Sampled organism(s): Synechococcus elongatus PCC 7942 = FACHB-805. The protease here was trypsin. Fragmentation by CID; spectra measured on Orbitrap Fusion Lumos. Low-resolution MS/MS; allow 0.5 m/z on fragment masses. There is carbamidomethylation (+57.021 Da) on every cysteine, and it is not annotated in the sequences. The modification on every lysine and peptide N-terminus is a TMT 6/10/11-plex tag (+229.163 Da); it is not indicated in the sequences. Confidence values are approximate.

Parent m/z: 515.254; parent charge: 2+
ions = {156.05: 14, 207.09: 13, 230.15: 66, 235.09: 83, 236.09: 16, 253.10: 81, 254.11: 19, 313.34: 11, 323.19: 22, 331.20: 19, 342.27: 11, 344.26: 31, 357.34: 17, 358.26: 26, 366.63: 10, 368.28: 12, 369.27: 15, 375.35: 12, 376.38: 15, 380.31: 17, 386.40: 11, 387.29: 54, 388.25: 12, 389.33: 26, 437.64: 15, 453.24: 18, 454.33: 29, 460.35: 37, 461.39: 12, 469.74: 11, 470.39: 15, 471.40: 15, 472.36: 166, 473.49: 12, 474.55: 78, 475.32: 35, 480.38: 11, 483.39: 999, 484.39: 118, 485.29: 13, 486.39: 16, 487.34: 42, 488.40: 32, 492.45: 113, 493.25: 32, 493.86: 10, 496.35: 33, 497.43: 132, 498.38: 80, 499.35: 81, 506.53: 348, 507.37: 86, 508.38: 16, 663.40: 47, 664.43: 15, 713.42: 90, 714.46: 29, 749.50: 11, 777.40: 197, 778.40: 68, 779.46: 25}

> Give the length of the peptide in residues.
A total of 8 residues.

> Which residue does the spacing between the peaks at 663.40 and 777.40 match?
The gap comes to 114.00. The residue that fits is asparagine (N), residue mass 114.04.

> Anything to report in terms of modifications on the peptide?
Yes, specifically oxidation on M5.

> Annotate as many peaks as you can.
506.53: precursor-18^2+
777.40: b6
235.09: y2-18
253.10: y2
778.40: b6 isotope
387.29: a3
663.40: b5
358.26: b2
664.43: b5 isotope

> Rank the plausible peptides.
GAGTM(+15.99)NPH
Reliability: very high
Runners-up: none

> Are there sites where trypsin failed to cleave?
No.

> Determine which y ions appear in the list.
y2.

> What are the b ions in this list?
b2, b5 and b6.

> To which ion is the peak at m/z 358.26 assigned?
The signal at m/z 358.26 is annotated b2: the first 2 residues (GA), charge 1+.